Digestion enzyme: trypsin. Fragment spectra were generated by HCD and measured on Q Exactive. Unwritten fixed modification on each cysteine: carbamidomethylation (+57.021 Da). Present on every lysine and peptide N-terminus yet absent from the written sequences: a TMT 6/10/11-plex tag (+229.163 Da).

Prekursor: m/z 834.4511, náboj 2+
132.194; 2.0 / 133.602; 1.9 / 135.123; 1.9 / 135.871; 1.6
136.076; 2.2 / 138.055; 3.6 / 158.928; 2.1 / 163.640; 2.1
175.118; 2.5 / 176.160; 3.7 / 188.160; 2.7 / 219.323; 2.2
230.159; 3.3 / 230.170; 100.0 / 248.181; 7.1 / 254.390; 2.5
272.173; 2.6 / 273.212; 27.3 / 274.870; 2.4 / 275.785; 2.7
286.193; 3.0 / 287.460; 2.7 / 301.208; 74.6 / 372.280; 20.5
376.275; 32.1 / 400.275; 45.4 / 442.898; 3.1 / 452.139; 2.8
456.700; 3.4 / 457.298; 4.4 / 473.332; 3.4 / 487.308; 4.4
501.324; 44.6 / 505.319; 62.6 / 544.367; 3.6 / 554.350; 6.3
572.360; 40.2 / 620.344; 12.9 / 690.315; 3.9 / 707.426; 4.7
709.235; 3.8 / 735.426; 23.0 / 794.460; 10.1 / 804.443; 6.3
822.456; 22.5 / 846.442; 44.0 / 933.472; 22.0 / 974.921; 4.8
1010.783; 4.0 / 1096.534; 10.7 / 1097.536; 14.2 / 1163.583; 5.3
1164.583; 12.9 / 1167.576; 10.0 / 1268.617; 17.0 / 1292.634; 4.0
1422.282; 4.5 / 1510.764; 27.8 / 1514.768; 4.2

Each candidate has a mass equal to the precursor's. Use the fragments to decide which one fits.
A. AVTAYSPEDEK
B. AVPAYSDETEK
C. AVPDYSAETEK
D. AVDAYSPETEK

Chosen: A (AVTAYSPEDEK). The matched b and y ions number 16 for A, 8 for B, 8 for C and 8 for D.

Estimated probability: 99%
Peak assignments:
136.076  imm(Y)
230.170  whole tag
273.212  a1
301.208  b1
372.280  a2
376.275  y1
400.275  b2
473.332  a3
487.308  y2-H2O
501.324  b3
505.319  y2
544.367  a4
554.350  b4-H2O
572.360  b4
620.344  y3
707.426  a5
735.426  b5
794.460  a6
804.443  b6-H2O
822.456  b6
846.442  y5
933.472  y6
1096.534  y7
1097.536  y7 isotope
1163.583  b9
1167.576  y8
1268.617  y9
1292.634  b10